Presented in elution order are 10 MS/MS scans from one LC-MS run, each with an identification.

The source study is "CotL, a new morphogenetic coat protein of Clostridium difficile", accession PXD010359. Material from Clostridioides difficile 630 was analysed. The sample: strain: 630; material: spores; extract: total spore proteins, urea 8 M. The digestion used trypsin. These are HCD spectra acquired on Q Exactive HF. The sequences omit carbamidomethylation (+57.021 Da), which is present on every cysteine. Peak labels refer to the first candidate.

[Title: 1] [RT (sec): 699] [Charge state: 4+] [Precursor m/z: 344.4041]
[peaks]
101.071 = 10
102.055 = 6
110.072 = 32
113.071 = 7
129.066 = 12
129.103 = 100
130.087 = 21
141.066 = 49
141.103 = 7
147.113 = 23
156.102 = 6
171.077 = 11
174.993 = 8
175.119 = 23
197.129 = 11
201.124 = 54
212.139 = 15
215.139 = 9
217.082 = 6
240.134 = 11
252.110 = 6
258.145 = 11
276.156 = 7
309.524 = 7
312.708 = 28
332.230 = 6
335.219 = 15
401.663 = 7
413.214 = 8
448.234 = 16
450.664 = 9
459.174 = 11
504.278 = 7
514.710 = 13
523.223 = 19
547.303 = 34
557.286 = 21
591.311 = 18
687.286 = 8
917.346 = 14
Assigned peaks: y1 = 147.11 | y2 = 276.16 | y3 = 413.21 | y5 = 687.29 | y6^2 = 401.66 | y7 = 917.35 | y7^2 = 459.17 | y8^2 = 523.22 | b2 = 217.08 | y1-18 = 129.10 | y1-17 = 130.09 | y2-18 = 258.15 | y7-17^2 = 450.66 | y8-17^2 = 514.71 | imm(E) = 102.06 | imm(H) = 110.07
Assignment: TDIKDDCNHEK (confident)
Mass error: -0.6 ppm | Bond coverage: 8 of 10

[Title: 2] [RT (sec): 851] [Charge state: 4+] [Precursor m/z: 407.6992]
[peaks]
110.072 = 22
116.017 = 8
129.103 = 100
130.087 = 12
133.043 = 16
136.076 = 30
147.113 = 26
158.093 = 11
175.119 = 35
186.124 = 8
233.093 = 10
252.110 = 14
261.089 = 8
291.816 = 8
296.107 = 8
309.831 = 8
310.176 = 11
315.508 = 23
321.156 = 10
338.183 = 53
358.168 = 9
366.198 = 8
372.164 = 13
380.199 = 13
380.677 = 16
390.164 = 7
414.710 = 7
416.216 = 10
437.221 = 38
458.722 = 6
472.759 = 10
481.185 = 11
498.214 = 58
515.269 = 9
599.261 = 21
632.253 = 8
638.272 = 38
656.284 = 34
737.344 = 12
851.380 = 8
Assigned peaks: y1 = 175.12 | y2 = 338.18 | y3 = 498.21 | y4 = 599.26 | y5 = 656.28 | b6^2 = 380.20 | b7^2 = 437.22 | b7^3 = 291.82 | b9^2 = 515.27 | y1-17 = 158.09 | y2-17 = 321.16 | y3-17 = 481.19 | y5-18 = 638.27 | y6-18 = 737.34 | y7-18 = 851.38 | internal HN = 252.11 | imm(H) = 110.07 | imm(C(cam)) = 133.04 | imm(Y) = 136.08
Assignment: IKEHNHNVGTCYR (confident)
Mass error: -0.5 ppm | Bond coverage: 7 of 12

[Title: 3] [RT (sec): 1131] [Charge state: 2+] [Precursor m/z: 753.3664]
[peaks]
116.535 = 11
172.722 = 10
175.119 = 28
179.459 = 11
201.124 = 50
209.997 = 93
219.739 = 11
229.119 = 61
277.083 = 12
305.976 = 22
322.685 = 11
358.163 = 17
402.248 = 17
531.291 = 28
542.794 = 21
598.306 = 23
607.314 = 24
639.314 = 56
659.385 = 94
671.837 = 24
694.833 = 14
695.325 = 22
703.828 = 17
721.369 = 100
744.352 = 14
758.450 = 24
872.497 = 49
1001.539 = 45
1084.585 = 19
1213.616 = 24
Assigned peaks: y1 = 175.12 | y3 = 402.25 | y4 = 531.29 | y5 = 659.39 | y6 = 758.45 | y7 = 872.50 | y8 = 1001.54 | y10^2 = 639.31 | y11^2 = 703.83 | b2 = 229.12 | b3 = 358.16 | y9-64 = 1084.59 | y10-64 = 1213.62 | y10-64^2 = 607.31 | y11-64^2 = 671.84 | y11-18^2 = 694.83 | y11-17^2 = 695.33 | a2 = 201.12 | parent-64^2 = 721.37
Assignment: VEEM(+15.99)ENVKEQVR (confident)
Mass error: -0.6 ppm | Bond coverage: 10 of 11

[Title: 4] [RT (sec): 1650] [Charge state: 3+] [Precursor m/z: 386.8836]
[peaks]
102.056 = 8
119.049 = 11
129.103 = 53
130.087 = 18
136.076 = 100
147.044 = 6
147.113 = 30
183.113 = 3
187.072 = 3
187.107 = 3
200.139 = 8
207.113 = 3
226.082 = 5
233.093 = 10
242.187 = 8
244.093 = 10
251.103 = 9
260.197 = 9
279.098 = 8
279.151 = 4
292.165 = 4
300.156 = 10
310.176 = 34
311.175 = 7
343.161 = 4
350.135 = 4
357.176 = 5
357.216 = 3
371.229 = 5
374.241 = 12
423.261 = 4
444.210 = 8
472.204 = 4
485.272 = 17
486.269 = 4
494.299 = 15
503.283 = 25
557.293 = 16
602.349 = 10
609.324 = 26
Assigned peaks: y1 = 147.11 | y2 = 260.20 | y3 = 374.24 | y4 = 503.28 | y5 = 602.35 | b2 = 242.19 | b3 = 371.23 | b5 = 557.29 | b5^2 = 279.15 | y1-18 = 129.10 | y1-17 = 130.09 | y3-17 = 357.22 | y4-18 = 485.27 | internal VEN = 343.16 | internal ENI = 357.18 | internal KEAD = 444.21 | imm(E) = 102.06
Assignment: LKEADVENIK (confident)
Mass error: -0.2 ppm | Bond coverage: 7 of 9

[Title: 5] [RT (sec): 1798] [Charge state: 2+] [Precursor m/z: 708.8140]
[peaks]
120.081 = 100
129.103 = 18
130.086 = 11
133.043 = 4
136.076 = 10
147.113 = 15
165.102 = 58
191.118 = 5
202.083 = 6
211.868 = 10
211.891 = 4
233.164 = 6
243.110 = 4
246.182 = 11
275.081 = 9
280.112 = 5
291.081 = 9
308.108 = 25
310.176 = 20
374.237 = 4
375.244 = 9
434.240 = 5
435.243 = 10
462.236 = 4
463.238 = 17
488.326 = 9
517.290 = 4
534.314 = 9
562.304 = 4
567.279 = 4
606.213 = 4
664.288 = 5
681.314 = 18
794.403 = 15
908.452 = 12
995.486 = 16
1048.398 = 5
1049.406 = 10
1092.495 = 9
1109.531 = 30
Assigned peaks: y1 = 147.11 | y2 = 310.18 | y4 = 567.28 | y5 = 681.31 | y6 = 794.40 | y7 = 908.45 | y8 = 995.49 | y9 = 1109.53 | b2 = 308.11 | y1-18 = 129.10 | y1-17 = 130.09 | y5-17 = 664.29 | y9-17 = 1092.50 | a2 = 280.11 | internal NS = 202.08 | internal NQ = 243.11 | internal CN = 275.08 | imm(F) = 120.08 | imm(C(cam)) = 133.04 | imm(Y) = 136.08
Assignment: FCNSNLNQEYK (confident)
Mass error: -0.4 ppm | Bond coverage: 8 of 10

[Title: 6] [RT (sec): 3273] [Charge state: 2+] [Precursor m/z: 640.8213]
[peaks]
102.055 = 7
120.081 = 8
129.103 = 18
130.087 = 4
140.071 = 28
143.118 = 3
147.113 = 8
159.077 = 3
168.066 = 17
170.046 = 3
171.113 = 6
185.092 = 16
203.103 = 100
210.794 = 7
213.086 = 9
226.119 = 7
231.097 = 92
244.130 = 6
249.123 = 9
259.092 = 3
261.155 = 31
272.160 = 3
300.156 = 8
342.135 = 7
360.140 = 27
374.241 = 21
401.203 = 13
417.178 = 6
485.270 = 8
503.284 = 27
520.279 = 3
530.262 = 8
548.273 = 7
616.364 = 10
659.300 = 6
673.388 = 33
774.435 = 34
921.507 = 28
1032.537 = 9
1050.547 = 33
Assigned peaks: y1 = 147.11 | y2 = 261.16 | y3 = 374.24 | y4 = 503.28 | y5 = 616.36 | y6 = 673.39 | y7 = 774.44 | y8 = 921.51 | y9 = 1050.55 | b2 = 231.10 | b3 = 360.14 | y1-18 = 129.10 | y1-17 = 130.09 | y2-17 = 244.13 | y4-18 = 485.27 | y9-18 = 1032.54 | b2-18 = 213.09 | b3-18 = 342.14 | a2 = 203.10 | internal GI-28 = 143.12 | internal TG = 159.08 | internal GI = 171.11 | internal FT = 249.12 | internal EE = 259.09 | internal TGI = 272.16 | internal GIE = 300.16 | internal TGIE = 401.20 | imm(E) = 102.06 | imm(F) = 120.08
Assignment: TEEFTGIEINK (confident)
Mass error: -1.2 ppm | Bond coverage: 9 of 10

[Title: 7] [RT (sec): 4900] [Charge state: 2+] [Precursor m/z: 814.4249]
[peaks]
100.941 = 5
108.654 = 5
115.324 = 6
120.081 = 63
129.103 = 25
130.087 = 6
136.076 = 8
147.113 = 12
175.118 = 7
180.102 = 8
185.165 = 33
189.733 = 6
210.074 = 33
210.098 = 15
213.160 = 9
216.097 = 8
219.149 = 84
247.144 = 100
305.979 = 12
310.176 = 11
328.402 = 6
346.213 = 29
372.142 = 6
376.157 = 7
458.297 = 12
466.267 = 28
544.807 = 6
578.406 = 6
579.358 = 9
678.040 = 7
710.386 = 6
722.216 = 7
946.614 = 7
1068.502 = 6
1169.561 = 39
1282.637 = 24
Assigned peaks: y1 = 147.11 | y2 = 310.18 | y4 = 466.27 | y6 = 710.39 | y9 = 1068.50 | y10 = 1169.56 | y11 = 1282.64 | b2 = 247.14 | b3 = 346.21 | y1-18 = 129.10 | y1-17 = 130.09 | a2 = 219.15 | internal VI-28 = 185.17 | internal VI = 213.16 | imm(F) = 120.08 | imm(Y) = 136.08
Assignment: FVVITDNEMIGVYK (confident)
Mass error: +1.5 ppm | Bond coverage: 8 of 13

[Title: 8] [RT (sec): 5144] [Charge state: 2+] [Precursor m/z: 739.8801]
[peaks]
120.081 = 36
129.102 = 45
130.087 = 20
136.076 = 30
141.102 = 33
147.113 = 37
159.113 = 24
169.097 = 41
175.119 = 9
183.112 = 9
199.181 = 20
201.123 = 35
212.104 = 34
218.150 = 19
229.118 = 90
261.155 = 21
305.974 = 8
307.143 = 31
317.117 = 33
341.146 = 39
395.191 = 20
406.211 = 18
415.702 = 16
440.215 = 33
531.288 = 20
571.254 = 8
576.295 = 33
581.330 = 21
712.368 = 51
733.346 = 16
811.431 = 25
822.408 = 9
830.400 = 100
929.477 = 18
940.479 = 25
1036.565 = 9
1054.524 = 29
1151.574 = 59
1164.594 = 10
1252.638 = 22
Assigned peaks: y1 = 147.11 | y2 = 218.15 | y5 = 581.33 | y6 = 712.37 | y7 = 811.43 | y8 = 940.48 | y9 = 1054.52 | y10 = 1151.57 | y10^2 = 576.30 | b2 = 229.12 | y1-18 = 129.10 | y1-17 = 130.09 | a2 = 201.12 | internal PN = 212.10 | internal PNE = 341.15 | internal VPNE = 440.22 | internal PNEVM = 571.25 | imm(Y) = 136.08
Assignment: IDVPNEVMSYIAK (confident)
Mass error: -2.0 ppm | Bond coverage: 9 of 12

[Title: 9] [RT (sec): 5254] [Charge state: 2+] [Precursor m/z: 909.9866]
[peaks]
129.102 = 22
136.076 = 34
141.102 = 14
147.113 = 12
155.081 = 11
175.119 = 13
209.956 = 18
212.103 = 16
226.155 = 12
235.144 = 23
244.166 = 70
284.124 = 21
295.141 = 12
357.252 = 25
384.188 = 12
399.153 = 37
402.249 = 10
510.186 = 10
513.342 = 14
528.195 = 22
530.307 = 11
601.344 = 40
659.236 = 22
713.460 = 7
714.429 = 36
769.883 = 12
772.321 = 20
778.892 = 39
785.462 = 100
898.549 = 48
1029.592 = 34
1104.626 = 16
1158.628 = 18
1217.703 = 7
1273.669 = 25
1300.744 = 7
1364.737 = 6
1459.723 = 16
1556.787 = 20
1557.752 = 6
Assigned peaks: y1 = 147.11 | y2 = 244.17 | y3 = 357.25 | y5 = 513.34 | y7 = 713.46 | y10 = 1104.63 | y11 = 1217.70 | y12 = 1364.74 | b4 = 384.19 | y1-18 = 129.10 | y2-18 = 226.16 | y12-64 = 1300.74 | a2 = 141.10 | imm(Y) = 136.08
Assignment: APNTAM(+15.99)LDYLTVGVLPK (confident)
Mass error: -0.6 ppm | Bond coverage: 9 of 16
Probably mixed in: VYPGEDEMIALAQGGLR (2+), giving y1 = 175.12 | y4 = 402.25 | y5 = 530.31 | y6 = 601.34 | y7 = 714.43 | y8 = 785.46 | y9 = 898.55 | y10 = 1029.59 | y11 = 1158.63 | y14 = 1459.72

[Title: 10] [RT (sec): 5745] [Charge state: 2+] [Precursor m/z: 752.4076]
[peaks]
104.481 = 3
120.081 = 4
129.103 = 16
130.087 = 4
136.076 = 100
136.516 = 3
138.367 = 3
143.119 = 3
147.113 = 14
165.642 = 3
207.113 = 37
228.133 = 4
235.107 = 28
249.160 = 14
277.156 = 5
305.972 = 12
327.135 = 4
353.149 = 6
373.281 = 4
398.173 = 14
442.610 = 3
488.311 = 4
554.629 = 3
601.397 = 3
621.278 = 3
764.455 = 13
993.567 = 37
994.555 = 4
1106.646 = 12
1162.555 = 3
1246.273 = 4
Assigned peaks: y1 = 147.11 | y3 = 373.28 | y4 = 488.31 | y5 = 601.40 | y6 = 764.46 | y8 = 993.57 | y9 = 1106.65 | b2 = 235.11 | b3 = 398.17 | y1-18 = 129.10 | y1-17 = 130.09 | a2 = 207.11 | internal YI-28 = 249.16 | internal YI = 277.16 | internal YY = 327.14 | imm(Y) = 136.08
Assignment: AYYITQYLDLIK (confident)
Mass error: -1.0 ppm | Bond coverage: 8 of 11